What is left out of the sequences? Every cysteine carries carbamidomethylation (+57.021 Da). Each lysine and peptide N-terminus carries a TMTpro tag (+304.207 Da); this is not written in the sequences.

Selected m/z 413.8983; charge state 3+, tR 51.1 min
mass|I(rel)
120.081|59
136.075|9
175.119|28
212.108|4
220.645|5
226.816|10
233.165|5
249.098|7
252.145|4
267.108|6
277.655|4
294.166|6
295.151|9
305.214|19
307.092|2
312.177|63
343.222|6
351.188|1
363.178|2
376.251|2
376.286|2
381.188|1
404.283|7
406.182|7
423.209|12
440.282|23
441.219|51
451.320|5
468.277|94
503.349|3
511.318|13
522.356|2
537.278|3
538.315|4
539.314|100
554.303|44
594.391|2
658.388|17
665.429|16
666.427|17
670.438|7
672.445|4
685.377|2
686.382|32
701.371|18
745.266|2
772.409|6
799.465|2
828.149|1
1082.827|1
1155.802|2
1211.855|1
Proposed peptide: YAFIEHR (prob. 99%)
PTMs: only the fixed ones | Share of listed intensity explained: 84% | Bonds covered: 6 of 6 | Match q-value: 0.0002 | Observed mass: 1238.673 Da | Order taken from the database: none
Assigned peaks: 175.119 (y1) | 312.177 (y2) | 441.219 (y3) | 554.303 (y4) | 277.655 (y4²⁺) | 701.371 (y5) | 351.188 (y5²⁺) | 772.409 (y6) | 468.277 (b1) | 539.314 (b2) | 686.382 (b3) | 799.465 (b4) | 294.166 (y2-H2O) | 295.151 (y2-NH3) | 423.209 (y3-H2O) | 212.108 (y3-H2O²⁺) | 537.278 (y4-NH3) | 440.282 (a1) | 511.318 (a2) | 658.388 (a3) | 249.098 (int EH-H2O) | 267.108 (int EH) | 120.081 (immonium F) | 136.075 (immonium Y) | 305.214 (cleaved tag)

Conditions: Proteolysis: trypsin. Instrument for these spectra: Orbitrap Fusion Lumos.